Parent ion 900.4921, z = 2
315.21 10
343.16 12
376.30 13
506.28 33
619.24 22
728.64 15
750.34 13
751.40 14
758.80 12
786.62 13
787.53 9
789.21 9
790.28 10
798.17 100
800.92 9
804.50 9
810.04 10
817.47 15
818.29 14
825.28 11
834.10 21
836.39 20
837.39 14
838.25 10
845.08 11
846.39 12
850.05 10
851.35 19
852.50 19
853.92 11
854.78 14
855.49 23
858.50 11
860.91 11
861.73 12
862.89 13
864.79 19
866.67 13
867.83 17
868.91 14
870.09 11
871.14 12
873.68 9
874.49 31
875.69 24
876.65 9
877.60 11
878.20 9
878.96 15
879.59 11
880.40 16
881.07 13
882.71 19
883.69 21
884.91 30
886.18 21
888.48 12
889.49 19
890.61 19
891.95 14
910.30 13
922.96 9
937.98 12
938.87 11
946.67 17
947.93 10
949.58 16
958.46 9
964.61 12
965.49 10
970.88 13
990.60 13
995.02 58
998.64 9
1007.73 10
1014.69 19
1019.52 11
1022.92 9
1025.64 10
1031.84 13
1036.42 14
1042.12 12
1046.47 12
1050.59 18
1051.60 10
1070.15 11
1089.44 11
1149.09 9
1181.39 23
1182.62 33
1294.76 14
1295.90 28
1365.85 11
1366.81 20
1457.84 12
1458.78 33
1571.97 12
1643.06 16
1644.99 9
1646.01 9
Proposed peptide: (+229.16)-LYIMTLGC(+57.02)LAPYR
Confidence: high
Formula: C80[13C]4H135N18[15N]O20S2
Calculated monoisotopic mass: 1798.9677 Da
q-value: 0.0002
Protein: N-alpha-acetyltransferase 50 (NAA50, Q9GZZ1)
Position in protein: 72-84
Order not fixed by the main ion series: Y2-M4, G7-R13
Peak assignments: a1 at 315.21, b1 at 343.16, b2 or y4 at 506.28, y5 or b3 at 619.24, b4 at 750.34, y7 at 836.39, b5 at 851.35, y8 at 949.58, b6 at 964.61, y9 at 1050.59, y9 13C at 1051.60, y10 or b8 at 1181.39, b9 or y11 at 1294.76

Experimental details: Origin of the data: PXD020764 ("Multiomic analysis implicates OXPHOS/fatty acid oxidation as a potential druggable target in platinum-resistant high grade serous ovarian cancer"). The material is from Homo sapiens. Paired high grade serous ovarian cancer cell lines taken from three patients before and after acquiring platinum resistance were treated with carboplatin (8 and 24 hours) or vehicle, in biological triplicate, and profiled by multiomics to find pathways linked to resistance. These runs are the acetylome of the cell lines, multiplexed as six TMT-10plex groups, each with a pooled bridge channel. Proteins were digested with trypsin. Data were collected with CID fragmentation on Orbitrap Fusion. MS2 resolution: low (0.5 m/z tolerance).